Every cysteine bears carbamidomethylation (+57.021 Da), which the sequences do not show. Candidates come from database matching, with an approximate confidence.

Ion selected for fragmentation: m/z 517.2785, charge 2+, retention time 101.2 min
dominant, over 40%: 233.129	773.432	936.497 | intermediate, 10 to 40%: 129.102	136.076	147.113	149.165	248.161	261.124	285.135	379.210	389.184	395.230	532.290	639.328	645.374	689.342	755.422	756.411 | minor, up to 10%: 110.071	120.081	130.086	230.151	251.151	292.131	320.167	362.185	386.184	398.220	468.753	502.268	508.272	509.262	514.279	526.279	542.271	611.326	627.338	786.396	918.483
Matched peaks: y1 +K (147.113), y2 +T (248.161), y3 +F (395.230), y4 +H (532.290), y5 +I (645.374), y6 +Q (773.432), y7 +Y (936.497), y7^2 (468.753), b2 +PY (261.124), b3 +Q (389.184), b4 +I (502.268), b5 +H (639.328), b5^2 (320.167), b6 +F (786.396), y1-18 (129.102), y1-17 (130.086), y2-18 (230.151), y4-18 (514.279), y6-18 (755.422), y6-17 (756.411), y7-18 (918.483), a2 (233.129), p-18^2 (508.272), internal IH (251.151), internal HF (285.135), internal YQ (292.131), internal QIH (379.210), internal HFT (386.184), internal IHF (398.220), internal QIHF (526.279), internal YQIH (542.271), immonium H (110.071), immonium F (120.081), immonium Y (136.076)
Suggested sequence: PYQIHFTK
How sure: 99%
Mods: none
Formula: C50H72N12O12
Calculated monoisotopic mass: 1032.5393 Da
Error: +3.1 ppm
Bonds covered: 7 of 7
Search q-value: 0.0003

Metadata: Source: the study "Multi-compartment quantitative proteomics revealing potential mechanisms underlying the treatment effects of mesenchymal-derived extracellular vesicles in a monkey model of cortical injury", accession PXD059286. Species of origin: Macaca mulatta. Experimental condition: material: depleted plasma; health: cortical injury of primary motor cortex; time: 14 days after injury (before second infusion). Protein cleavage by trypsin. The peptide ions were fragmented by HCD; the mass spectrometer was Orbitrap Fusion Lumos.